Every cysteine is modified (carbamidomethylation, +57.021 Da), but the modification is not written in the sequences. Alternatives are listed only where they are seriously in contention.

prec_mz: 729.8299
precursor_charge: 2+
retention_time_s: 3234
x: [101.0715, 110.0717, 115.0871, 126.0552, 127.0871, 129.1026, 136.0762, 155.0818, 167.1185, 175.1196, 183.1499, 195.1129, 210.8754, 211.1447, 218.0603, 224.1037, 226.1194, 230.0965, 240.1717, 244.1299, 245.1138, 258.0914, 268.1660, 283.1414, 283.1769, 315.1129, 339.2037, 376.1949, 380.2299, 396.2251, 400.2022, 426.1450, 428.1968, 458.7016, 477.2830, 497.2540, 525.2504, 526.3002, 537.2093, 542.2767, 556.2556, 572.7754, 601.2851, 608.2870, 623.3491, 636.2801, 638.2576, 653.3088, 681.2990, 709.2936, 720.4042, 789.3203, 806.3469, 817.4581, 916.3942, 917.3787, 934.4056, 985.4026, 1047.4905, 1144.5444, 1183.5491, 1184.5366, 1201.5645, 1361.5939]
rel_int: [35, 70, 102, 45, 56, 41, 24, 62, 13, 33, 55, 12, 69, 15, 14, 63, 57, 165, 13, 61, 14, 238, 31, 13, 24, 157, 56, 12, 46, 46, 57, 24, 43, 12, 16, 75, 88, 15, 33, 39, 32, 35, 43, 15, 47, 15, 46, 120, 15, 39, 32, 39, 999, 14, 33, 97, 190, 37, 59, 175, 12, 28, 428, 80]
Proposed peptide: PCGPIQPATCN[+0.9840]SR
Confidence: confident, 99%
Runners-up: none in contention
Modified residues: deamidation on N11; Chemical formula: C58H95N19O21S2; Theoretical neutral mass: 1457.6391 Da; Precursor error: +4.2 ppm; Intensity explained: 80%; Cleavages seen: 10 of 12; From protein: Mucin-5B (MUC5B, Q9HC84); Location: 5367-5379; Species: Homo sapiens; Measured neutral mass: 1457.645 Da; Residues the ladder does not order: C10-S12
Matched peaks: y1 = 175.1196, y4 = 537.2093, y5 = 638.2576, y6 = 709.2936, y7 = 806.3469, y8 = 934.4056, y9 = 1047.4905, y10 = 1144.5444, y10++ = 572.7754, y11 = 1201.5645, y11++ = 601.2851, y12 = 1361.5939, y12++ = 681.2990, b2 = 258.0914, b3 = 315.1129, b5 = 525.2504, b6 = 653.3088, y7-NH3 = 789.3203, y8-H2O = 916.3942, y8-NH3 = 917.3787, y8-H2O++ = 458.7016, y11-H2O = 1183.5491, y11-NH3 = 1184.5366, b6-NH3 = 636.2801, a2 = 230.0965, a5 = 497.2540, internal GP-CO = 127.0871, internal GP = 155.0818, internal PI-CO = 183.1499, internal PI = 211.1447, internal CG = 218.0603, internal QP = 226.1194, internal GPI = 268.1660, internal PIQ = 339.2037, internal GPIQ = 396.2251, internal CGPI = 428.1968, immonium Q = 101.0715

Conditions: Sample: Homo sapiens. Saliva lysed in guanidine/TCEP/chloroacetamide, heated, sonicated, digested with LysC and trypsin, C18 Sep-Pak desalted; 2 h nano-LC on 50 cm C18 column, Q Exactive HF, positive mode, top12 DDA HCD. Sample conditions: material: stimulated saliva; extract: LysC and trypsin digest; method: nano-LC C18 reversed phase, Q Exactive HF, top12 DDA HCD. Digest: trypsin. Acquired with HCD fragmentation.